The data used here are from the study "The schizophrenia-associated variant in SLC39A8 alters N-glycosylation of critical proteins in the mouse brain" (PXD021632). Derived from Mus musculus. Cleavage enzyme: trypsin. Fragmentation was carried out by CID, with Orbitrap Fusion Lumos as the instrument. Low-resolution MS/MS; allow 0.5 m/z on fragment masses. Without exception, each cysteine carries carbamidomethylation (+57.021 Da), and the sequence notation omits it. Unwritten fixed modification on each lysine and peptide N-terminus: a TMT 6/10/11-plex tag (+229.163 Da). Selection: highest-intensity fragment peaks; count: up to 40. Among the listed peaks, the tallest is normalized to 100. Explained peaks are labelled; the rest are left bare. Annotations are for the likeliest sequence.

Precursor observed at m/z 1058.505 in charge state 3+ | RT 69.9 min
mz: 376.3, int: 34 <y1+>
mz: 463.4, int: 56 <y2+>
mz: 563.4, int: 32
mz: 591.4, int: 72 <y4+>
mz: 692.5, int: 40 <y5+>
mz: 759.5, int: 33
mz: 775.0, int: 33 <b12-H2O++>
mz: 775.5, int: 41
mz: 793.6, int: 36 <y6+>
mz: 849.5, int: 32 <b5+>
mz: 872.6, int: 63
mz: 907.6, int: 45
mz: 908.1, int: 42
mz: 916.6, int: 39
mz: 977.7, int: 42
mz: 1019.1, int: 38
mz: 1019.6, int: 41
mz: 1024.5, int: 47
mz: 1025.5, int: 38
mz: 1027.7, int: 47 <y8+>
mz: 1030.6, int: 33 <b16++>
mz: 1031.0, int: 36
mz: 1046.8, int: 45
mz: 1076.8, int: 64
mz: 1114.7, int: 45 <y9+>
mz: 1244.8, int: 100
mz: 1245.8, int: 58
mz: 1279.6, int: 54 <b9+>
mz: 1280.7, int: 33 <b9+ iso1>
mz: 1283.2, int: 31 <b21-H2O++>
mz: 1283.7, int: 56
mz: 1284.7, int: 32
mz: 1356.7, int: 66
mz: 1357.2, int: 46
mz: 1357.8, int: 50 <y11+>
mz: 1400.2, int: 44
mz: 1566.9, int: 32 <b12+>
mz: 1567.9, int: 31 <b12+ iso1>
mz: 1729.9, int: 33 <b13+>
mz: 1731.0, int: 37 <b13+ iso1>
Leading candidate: EDDFLNNAMSSLYSGWSSFTTGASK
Match confidence: secure
Explained intensity: 41%
Cleavages seen: 12 of 24
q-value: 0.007
Protein's organism: Mus musculus
Neutral mass: 3172.493 Da
Order not shown by the fragments: E1-L5, N6-M9, S10-L12, G15-W16, S18-F19, G22-A23